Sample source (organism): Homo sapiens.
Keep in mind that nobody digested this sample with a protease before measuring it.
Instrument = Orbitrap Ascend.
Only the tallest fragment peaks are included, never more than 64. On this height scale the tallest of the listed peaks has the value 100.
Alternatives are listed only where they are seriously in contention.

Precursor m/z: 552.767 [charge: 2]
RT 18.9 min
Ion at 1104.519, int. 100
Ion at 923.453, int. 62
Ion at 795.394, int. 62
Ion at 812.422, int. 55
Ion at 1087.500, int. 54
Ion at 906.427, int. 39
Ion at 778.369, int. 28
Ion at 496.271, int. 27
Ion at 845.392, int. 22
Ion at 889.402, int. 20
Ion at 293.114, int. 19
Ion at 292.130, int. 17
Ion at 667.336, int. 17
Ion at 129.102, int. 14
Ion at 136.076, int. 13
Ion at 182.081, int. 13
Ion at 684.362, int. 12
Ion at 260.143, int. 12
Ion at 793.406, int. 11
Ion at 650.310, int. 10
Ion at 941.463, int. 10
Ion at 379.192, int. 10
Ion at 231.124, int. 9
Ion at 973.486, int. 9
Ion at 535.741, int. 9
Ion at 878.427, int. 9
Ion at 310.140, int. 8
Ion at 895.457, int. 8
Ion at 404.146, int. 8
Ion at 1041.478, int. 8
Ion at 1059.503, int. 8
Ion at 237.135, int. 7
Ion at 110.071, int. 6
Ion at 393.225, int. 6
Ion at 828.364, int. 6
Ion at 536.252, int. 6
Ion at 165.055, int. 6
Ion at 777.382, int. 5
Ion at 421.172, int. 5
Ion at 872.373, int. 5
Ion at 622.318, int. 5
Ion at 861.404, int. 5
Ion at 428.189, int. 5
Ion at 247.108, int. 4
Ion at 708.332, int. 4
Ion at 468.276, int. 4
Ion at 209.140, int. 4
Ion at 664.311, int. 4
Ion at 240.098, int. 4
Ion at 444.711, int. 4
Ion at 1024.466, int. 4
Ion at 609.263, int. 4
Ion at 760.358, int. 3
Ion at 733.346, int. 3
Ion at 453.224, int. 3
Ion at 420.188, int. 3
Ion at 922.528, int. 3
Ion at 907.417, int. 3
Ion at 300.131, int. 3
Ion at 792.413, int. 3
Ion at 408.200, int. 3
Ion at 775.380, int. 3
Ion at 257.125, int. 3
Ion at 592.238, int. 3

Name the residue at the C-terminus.
The residue is tyrosine (Y).

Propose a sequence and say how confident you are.
MKHVGNQQY
ID confidence: 99%

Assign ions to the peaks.
923.453 -> b8 | 795.394 -> b7 | 906.427 -> b8-17 | 778.369 -> b7-17 | 496.271 -> b4 | 845.392 -> y7 | 293.114 -> y2-17 | 292.130 -> y2-18 | 667.336 -> b6 | 136.076 -> Imm-Y | 182.081 -> y1 | 260.143 -> b2 | 650.310 -> b6-17 | 379.192 -> b3-18 | 973.486 -> y8 | 310.140 -> y2 | 895.457 -> a8 | 237.135 -> internal HV | 110.071 -> Imm-H | 828.364 -> y7-17 | 777.382 -> b7-18 | 421.172 -> y3-17 | 428.189 -> internal GNQQ | 708.332 -> y6 | 468.276 -> a4 | 209.140 -> internal HV-28 | 609.263 -> y5 | 453.224 -> b8-18^2 | 420.188 -> y3-18 | 300.131 -> internal GNQ | 408.200 -> internal HVGN | 257.125 -> internal QQ | 592.238 -> y5-17

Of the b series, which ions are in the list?
b2, b4, b6, b7 and b8.

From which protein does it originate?
Filamin-B (FLNB, O75369), residues 2561 to 2569.

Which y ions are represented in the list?
y1, y2, y5, y6, y7 and y8.

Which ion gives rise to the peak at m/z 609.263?
m/z 609.263, ion y5, the last 5 residues (GNQQY), charge 1+.